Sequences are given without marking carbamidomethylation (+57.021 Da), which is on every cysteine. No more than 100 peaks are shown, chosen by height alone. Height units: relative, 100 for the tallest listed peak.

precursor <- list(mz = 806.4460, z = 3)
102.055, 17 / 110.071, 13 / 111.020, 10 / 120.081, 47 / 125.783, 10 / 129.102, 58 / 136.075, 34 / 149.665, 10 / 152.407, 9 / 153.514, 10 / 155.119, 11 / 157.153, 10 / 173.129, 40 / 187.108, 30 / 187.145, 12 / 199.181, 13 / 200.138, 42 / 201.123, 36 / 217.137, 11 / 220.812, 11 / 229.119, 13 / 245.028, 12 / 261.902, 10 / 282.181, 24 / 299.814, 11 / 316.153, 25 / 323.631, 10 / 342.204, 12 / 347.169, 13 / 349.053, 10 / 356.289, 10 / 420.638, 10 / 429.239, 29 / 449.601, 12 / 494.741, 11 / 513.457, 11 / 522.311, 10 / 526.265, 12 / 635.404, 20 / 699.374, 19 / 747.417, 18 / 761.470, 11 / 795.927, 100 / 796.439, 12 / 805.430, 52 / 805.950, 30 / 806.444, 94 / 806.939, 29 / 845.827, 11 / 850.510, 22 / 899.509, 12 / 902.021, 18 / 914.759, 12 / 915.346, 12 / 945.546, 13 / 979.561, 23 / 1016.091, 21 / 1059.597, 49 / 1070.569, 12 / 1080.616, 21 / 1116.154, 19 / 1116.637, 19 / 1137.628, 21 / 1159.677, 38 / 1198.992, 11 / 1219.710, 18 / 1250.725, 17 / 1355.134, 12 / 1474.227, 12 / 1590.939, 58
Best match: VSISDLLVPKDLGTESQIFISR, probability 60%; else another sequence or form, probability 40%
Neutral mass: 2416.316 Da
Assignments: 102.055: imm. E, 120.081: imm. F, 187.108: b2, 282.181: b3-H2O, 522.311: y4, 795.927: y14^2, 806.444: prec^3, 902.021: y16^2

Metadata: This one is from Homo sapiens. Fragmentation technique: HCD.